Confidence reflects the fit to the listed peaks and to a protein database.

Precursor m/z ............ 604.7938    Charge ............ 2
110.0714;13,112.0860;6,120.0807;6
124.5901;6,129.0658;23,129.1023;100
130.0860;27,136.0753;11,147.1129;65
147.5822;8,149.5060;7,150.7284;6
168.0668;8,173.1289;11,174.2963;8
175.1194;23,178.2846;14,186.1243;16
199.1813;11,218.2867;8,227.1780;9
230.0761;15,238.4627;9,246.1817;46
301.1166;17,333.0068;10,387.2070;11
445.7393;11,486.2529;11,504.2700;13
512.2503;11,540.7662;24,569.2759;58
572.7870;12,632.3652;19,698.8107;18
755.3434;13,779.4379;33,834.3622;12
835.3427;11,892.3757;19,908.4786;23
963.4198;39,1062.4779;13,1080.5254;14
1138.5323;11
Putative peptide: AGGDEFKEEVK
Match confidence: 99%
Lower-ranked matches: none in contention
Modified residues: none; Elemental formula: C52H81N13O20; Error: +0.8 ppm; Intensity explained: 68%
Labelled peaks:
110.0714;13 = ?,112.0860;6 = ?,120.0807;6 = Imm-F
124.5901;6 = ?,129.0658;23 = b2,129.1023;100 = y1-H2O
130.0860;27 = y1-NH3,136.0753;11 = ?,147.1129;65 = y1
147.5822;8 = ?,149.5060;7 = ?,150.7284;6 = ?
168.0668;8 = ?,173.1289;11 = ?,174.2963;8 = ?
175.1194;23 = ?,178.2846;14 = ?,186.1243;16 = ?
199.1813;11 = ?,218.2867;8 = ?,227.1780;9 = ?
230.0761;15 = int(GGD),238.4627;9 = ?,246.1817;46 = y2
301.1166;17 = b4,333.0068;10 = ?,387.2070;11 = ?
445.7393;11 = y7-H2O^2+,486.2529;11 = y4-H2O,504.2700;13 = y4
512.2503;11 = y8^2+,540.7662;24 = y9^2+,569.2759;58 = y10^2+
572.7870;12 = ?,632.3652;19 = y5,698.8107;18 = ?
755.3434;13 = ?,779.4379;33 = y6,834.3622;12 = b8
835.3427;11 = ?,892.3757;19 = ?,908.4786;23 = y7
963.4198;39 = b9,1062.4779;13 = b10,1080.5254;14 = y9
1138.5323;11 = ?

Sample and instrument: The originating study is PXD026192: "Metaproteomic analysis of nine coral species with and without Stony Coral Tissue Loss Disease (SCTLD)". Recorded for this sample: organism: Pseudodiploria clivosa; material: coral nubbin (tissue with skeleton). Cleaved with trypsin. MS used: Orbitrap Fusion Lumos.